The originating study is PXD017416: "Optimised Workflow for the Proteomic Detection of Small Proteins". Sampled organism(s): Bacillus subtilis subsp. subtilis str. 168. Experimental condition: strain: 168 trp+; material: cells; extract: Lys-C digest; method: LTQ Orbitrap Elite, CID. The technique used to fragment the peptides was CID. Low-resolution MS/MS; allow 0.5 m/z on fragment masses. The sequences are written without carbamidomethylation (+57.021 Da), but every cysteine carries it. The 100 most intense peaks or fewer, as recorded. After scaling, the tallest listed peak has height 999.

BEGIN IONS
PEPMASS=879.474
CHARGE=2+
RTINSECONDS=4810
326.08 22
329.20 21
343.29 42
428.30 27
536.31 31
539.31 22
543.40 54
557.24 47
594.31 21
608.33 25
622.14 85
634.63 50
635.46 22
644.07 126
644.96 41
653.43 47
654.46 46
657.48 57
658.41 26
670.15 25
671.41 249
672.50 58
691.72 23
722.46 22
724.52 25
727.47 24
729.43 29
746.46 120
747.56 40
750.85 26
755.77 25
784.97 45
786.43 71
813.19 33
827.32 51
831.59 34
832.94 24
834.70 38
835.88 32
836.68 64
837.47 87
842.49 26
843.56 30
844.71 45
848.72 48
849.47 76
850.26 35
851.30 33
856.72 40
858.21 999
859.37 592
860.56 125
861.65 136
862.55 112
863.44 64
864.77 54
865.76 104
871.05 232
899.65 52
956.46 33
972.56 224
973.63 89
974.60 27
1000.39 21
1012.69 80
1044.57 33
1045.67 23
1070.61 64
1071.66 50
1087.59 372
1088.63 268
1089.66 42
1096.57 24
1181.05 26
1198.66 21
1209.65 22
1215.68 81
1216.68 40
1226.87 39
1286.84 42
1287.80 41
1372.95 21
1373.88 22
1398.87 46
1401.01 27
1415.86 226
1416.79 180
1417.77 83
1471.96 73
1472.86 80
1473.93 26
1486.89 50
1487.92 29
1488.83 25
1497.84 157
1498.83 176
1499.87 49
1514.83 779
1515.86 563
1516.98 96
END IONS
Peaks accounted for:
| m/z | ion |
|---|---|
| 343.29 | y3 |
| 543.40 | y5 |
| 671.41 | y6 |
| 786.43 | y7 |
| 1012.69 | y9 |
| 746.46 | b7 |
| 972.56 | b9 |
| 1087.59 | b10 |
| 1215.68 | b11 |
| 1286.84 | b12 |
| 644.07 | b12²⁺ |
| 1415.86 | b13 |
| 1514.83 | b14 |
| 653.43 | y6-H2O |
| 729.43 | b7-NH3 |
| 842.49 | b8-NH3 |
| 1070.61 | b10-NH3 |
| 1198.66 | b11-NH3 |
| 1497.84 | b14-NH3 |
| 672.50 | y6+i |
| 747.56 | b7+i |
| 973.63 | b9+i |
| 1071.66 | b10-NH3+i |
| 1088.63 | b10+i |
| 1216.68 | b11+i |
| 1287.80 | b12+i |
| 1416.79 | b13+i |
| 1498.83 | b14-NH3+i |
| 1515.86 | b14+i |
First choice: [+43.0058]-GSSTRTLILDQAEVPK (prob. 70%)